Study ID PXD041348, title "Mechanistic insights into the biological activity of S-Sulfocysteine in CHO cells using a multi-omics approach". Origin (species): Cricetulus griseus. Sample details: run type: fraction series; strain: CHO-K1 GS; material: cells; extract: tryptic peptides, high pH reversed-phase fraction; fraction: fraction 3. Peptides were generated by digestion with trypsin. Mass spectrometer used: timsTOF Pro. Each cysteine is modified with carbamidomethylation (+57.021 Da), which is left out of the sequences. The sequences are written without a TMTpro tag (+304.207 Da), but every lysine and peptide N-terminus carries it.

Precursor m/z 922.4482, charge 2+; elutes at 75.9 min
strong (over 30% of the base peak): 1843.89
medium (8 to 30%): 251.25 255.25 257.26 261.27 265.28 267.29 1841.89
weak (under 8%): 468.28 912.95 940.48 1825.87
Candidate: YFCENCQSK (probable, 90%)
PTMs: only the fixed ones | Formula: C67[13C]14H124N16[15N]4O24S2 | Theoretical neutral mass: 1842.8890 Da | Precursor error: -3.9 ppm | Explained intensity: 43% | Cleavages seen: 2 of 8 | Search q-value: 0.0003 | Source protein: Ubiquitin carboxyl-terminal hydrolase 48 (Usp48, A0A8C2MRB8) | Protein positions: 296-304 | Measured neutral mass: 1842.882 Da | Order not fixed by the main ion series: F2-E4, N5-K9
Peak identities: b1+ = 468.28, y5+ = 940.48, prec+ = 1843.89